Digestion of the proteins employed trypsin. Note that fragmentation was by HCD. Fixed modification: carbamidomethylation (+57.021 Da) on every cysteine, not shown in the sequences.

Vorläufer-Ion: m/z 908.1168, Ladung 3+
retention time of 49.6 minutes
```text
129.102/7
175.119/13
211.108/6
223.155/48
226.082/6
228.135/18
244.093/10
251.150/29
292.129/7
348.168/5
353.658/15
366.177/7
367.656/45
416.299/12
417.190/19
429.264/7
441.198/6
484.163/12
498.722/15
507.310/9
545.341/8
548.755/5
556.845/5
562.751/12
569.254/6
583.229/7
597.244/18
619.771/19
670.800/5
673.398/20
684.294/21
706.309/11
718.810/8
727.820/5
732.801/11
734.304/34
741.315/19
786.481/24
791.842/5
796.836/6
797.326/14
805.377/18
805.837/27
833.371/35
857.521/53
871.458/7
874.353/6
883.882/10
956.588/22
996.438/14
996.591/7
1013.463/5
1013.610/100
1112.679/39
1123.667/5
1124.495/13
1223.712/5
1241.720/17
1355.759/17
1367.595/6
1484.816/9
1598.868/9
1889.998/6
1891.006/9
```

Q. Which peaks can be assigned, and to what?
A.
  175.119 y1
  223.155 a2
  226.082 int(NE-H2O)
  228.135 int(GVA)
  244.093 int(NE)
  251.150 b2
  292.129 int(YQ)
  348.168 b3-H2O
  366.177 b3
  367.656 b6++
  416.299 y3
  417.190 b7++
  429.264 y7++
  484.163 int(DCAH)
  498.722 b8++
  507.310 y9++
  545.341 y4
  556.845 y10++
  562.751 b9++
  569.254 a5
  597.244 b5
  619.771 b10++
  673.398 y5
  684.294 b11++
  706.309 a6
  732.801 b12-NH3++
  734.304 b6
  741.315 b12++
  786.481 y6
  796.836 b13-H2O++
  797.326 b13-NH3++
  805.377 a7
  805.837 b13++
  833.371 b7
  857.521 y7
  883.882 b15++
  956.588 y8
  996.438 b8
  996.591 y9-NH3
  1013.610 y9
  1112.679 y10
  1124.495 b9
  1223.712 y11-H2O
  1241.720 y11
  1355.759 y12
  1484.816 y13

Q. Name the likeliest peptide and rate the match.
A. {"HIDCAHVYQNENEVGVAIQEKLR": 0.99}

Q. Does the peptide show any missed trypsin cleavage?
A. 1 skipped, after K21.